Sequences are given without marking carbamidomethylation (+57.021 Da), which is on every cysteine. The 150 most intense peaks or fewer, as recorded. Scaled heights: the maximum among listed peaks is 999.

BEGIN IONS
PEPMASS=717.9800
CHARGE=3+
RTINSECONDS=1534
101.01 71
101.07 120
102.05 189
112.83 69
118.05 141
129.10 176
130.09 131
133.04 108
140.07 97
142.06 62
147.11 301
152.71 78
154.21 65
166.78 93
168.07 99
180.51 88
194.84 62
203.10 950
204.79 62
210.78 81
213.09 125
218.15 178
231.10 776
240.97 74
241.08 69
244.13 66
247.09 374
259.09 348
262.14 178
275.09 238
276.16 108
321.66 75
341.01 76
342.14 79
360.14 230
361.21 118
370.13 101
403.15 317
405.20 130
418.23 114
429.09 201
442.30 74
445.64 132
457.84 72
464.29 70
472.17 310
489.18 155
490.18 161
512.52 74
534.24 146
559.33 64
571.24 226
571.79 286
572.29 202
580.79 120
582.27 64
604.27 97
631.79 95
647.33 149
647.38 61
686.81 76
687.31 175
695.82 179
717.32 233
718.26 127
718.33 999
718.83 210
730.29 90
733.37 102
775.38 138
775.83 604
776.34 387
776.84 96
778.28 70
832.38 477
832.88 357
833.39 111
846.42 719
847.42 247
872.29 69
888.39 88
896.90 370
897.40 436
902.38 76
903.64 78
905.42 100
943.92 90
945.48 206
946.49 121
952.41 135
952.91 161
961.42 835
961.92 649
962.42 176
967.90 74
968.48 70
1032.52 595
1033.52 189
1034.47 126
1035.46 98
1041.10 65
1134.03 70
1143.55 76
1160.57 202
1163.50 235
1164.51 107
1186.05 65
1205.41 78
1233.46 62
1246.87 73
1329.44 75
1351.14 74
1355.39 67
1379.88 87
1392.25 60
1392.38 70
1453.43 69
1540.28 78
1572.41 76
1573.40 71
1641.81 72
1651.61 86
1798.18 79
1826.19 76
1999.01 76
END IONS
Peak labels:
y1 147.11
y2 262.14
y3 361.21
y6 733.37
y8 905.42
y9 1034.47
y10 1163.50
y11 2+ 631.79
y12 2+ 695.82
y13 2+ 775.83
y14 2+ 832.38
y15 2+ 896.90
y16 2+ 961.42
b2 231.10
b3 360.14
b4 489.18
y1-H2O 129.10
y1-NH3 130.09
y2-H2O 244.13
y8-NH3 888.39
y12-H2O 2+ 686.81
y12-NH3 2+ 687.31
y16-H2O 2+ 952.41
b2-H2O 213.09
a2 203.10
internal-EE-H2O 241.08
internal-EE 259.09
imm Q 101.07
imm E 102.05
imm C(cam) 133.04
y13 2+ M+1 776.34
y13 2+ M+2 776.84
y14 2+ M+1 832.88
y14 2+ M+2 833.39
y15 2+ M+1 897.40
y16-H2O 2+ M+1 952.91
y16 2+ M+1 961.92
y16 2+ M+2 962.42
y10 M+1 1164.51
Candidate: TEEELCQVEEGDKEDVDK - 99%
Formula: C86H138N22O40S
Calculated monoisotopic mass: 2150.9161 Da
Precursor error: +0.9 ppm
Share of listed intensity explained: 46%
Protein: Aldehyde dehydrogenase 1A1 (ALDH1A1, P00352)
Neutral mass: 2150.918 Da
Order not fixed by the main ion series: T1-E2, G11-D12, K13-D15

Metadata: The biological material was derived from Homo sapiens. Recorded for this sample: clinical group: histologically normal; time: adult; material: adrenal gland; extract: basic reversed-phase peptide fractionation; method: basic reversed-phase fractionation, LTQ Orbitrap Velos; fraction: 24. MS/MS fragmentation: HCD.